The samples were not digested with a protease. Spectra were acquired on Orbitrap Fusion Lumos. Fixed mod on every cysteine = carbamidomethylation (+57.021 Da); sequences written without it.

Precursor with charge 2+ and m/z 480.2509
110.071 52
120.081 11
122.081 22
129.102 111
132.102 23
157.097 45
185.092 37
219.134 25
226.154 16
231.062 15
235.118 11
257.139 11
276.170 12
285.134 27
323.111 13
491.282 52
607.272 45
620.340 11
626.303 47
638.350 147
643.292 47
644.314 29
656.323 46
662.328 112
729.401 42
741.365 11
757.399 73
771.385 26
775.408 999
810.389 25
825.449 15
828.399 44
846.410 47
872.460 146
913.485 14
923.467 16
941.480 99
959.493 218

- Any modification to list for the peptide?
  None to report.

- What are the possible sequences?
  1. SPHFKSGSL, probability 99%

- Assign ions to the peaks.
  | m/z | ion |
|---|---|
| 110.071 | immonium H |
| 120.081 | immonium F |
| 132.102 | y1 |
| 157.097 | a2 |
| 185.092 | b2 |
| 219.134 | y2 |
| 235.118 | PH internal |
| 257.139 | HF-CO internal |
| 276.170 | FK internal |
| 285.134 | HF internal |
| 491.282 | y5 |
| 620.340 | y6-H2O |
| 638.350 | y6 |
| 741.365 | b7 |
| 757.399 | y7-H2O |
| 775.408 | y7 |
| 810.389 | b8-H2O |
| 828.399 | b8 |
| 872.460 | y8 |
| 959.493 | p |

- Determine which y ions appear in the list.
  y1, y2, y5, y6, y7 and y8.

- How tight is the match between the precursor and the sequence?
  That is an error of 0.0 ppm, since the calculated m/z is 480.2509.